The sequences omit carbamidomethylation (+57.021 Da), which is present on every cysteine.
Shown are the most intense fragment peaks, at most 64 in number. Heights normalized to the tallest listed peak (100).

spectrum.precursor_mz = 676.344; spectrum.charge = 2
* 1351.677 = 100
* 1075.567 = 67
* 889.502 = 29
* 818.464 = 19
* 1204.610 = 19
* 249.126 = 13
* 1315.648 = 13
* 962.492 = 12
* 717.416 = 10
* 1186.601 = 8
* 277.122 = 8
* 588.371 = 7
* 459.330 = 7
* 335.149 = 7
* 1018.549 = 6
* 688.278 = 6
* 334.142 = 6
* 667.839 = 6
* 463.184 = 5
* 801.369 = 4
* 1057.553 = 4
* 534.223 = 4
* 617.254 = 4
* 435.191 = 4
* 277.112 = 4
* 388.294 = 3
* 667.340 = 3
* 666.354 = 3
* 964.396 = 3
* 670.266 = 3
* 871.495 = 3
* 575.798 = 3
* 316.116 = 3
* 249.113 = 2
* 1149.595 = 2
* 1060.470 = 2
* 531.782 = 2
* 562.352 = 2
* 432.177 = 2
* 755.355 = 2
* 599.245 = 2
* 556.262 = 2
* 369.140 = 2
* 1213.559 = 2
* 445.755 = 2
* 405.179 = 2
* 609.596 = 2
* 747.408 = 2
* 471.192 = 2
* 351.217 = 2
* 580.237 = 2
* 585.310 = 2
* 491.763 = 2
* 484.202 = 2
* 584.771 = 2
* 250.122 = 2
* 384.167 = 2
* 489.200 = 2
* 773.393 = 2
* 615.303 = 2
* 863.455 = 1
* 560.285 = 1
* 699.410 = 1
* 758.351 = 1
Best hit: FEGEATEEALKK
Certainty: 0.99
Modified residues: none | Matched intensity: 75% | Cleavages seen: 9 of 11 | Peptide ends: one end was not made by the enzyme | Order not fixed by the main ion series: L10-K12
Fragment assignments: 388.294 = y3, 459.330 = y4, 588.371 = y5, 717.416 = y6, 818.464 = y7, 889.502 = y8, 1018.549 = y9, 1075.567 = y10, 1204.610 = y11, 277.122 = b2, 334.142 = b3, 463.184 = b4, 534.223 = b5, 964.396 = b9, 699.410 = y6-H2O, 871.495 = y8-H2O, 1057.553 = y10-H2O, 1186.601 = y11-H2O, 617.254 = b6-H2O, 249.126 = a2, 435.191 = a4, 667.340 = precursor-H2O 2+, 1351.677 = precursor, 316.116 = EGE internal

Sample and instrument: Digestion was done with trypsin. Instrument = timsTOF Pro.